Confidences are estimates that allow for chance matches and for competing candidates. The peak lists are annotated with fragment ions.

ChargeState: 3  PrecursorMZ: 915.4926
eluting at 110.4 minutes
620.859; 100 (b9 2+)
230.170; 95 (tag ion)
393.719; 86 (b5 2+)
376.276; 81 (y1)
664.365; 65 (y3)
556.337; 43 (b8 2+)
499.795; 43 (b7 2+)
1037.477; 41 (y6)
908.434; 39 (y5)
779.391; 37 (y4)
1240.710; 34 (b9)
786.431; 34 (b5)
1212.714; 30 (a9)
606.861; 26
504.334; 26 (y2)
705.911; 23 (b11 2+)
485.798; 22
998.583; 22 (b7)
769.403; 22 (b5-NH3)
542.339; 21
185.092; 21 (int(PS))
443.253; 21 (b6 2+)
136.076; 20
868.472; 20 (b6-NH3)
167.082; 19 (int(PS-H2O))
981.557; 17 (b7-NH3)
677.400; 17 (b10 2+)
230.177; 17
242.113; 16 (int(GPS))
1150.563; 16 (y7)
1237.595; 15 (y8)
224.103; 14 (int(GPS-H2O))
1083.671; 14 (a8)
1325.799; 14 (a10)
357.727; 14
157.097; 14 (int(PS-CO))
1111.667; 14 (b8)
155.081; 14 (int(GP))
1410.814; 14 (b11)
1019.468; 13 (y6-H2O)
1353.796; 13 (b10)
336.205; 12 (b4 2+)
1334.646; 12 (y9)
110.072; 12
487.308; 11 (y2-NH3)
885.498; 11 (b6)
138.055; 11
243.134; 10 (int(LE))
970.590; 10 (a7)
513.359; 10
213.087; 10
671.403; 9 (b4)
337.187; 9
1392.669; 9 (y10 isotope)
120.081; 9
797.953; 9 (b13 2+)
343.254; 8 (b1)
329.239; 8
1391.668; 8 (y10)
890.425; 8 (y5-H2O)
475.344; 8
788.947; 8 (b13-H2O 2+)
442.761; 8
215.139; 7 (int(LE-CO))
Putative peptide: [+229.1629]-LGRDDVLLELGPSIEEDC[+57.0215]QK[+229.1629]
Probability correct: 0.99
Could also be: none close
Chemical formula: C112[13C]8H200N28[15N]2O40S
Precursor error: +3.3 ppm
Share of listed intensity explained: 86%
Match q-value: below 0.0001
Taxon: Homo sapiens
Neutral mass: 2743.456 Da

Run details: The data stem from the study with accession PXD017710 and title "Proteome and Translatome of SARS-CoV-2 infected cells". The sample comes from Homo sapiens. Recorded for this sample: run type: fraction series; material: cells; fraction: 3. The digesting enzyme was trypsin. Measured on Q Exactive HF (HCD).